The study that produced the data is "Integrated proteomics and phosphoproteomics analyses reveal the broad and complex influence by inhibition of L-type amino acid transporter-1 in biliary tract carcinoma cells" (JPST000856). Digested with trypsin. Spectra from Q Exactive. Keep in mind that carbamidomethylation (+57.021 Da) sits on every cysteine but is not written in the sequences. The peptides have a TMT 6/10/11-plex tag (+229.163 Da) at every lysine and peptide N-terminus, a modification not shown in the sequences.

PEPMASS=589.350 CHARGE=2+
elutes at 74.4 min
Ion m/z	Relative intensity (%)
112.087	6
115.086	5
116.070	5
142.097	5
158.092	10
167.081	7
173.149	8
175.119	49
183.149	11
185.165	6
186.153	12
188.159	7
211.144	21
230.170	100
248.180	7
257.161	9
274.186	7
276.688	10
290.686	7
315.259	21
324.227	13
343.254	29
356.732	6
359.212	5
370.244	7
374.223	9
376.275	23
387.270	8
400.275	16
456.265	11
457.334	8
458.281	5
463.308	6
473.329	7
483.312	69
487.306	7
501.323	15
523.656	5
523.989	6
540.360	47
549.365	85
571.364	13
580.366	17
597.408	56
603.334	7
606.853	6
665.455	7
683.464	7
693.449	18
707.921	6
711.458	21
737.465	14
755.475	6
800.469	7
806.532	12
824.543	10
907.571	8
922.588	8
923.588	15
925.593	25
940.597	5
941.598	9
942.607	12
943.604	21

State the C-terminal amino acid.
Arginine, symbol R.

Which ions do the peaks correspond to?
imm. R-NH3 = 112.087, y1-NH3 = 158.092, y1 = 175.119, tag ion = 230.170, y2-NH3 = 257.161, y2 = 274.186, a1 = 315.259, PLL internal = 324.227, b1 = 343.254, y3-NH3 = 370.244, y3 = 387.270, b2 = 400.275, b3-H3PO4 = 483.312, parent-H3PO4 2+ = 540.360, b4-H3PO4 = 580.366, y5 = 597.408, b5-H3PO4 = 693.449, y7-H3PO4 = 737.465, b6-H3PO4 = 806.532

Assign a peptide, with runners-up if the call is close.
#1 LGT[Phospho]PLLVR - 99%